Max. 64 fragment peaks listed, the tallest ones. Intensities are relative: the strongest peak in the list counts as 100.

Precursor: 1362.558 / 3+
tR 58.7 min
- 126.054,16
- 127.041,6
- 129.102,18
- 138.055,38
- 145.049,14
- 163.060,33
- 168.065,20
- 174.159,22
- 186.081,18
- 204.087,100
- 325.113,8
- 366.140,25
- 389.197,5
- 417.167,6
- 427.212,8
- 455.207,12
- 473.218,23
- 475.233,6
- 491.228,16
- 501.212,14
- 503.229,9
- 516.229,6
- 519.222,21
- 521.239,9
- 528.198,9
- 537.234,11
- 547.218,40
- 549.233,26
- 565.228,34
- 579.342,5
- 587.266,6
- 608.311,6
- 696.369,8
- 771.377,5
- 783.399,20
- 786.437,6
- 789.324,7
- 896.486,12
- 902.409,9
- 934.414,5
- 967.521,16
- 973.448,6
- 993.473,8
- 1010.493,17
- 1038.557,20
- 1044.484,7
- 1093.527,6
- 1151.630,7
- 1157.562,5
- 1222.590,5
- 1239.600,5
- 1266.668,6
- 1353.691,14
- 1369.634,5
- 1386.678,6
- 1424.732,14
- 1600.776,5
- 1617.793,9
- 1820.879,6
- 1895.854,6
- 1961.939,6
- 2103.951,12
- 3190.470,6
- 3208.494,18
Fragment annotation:
  608.311 y5
  1010.493 b9
  1239.600 b11
  1386.678 b12
  993.473 b9-NH3
  1093.527 b10-H2O
  1222.590 b11-NH3
  1369.634 b12-NH3
  138.055 HexNAc fragment oxonium
  168.065 HexNAc-2H2O oxonium
  204.087 HexNAc oxonium
  366.140 HexHexNAc oxonium
  528.198 Hex2HexNAc oxonium
  1617.793 Y0
  1820.879 Y1
  491.228 int TQFN
Top hit: AYTINSFNVTQFNV, glycosylated (about 2466 Da of glycan, composition uncertain), taking the precursor as the M+2 isotope peak - fairly high
Precursor neutral mass: 4084.652 Da

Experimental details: The peptides result from digestion with trypsin.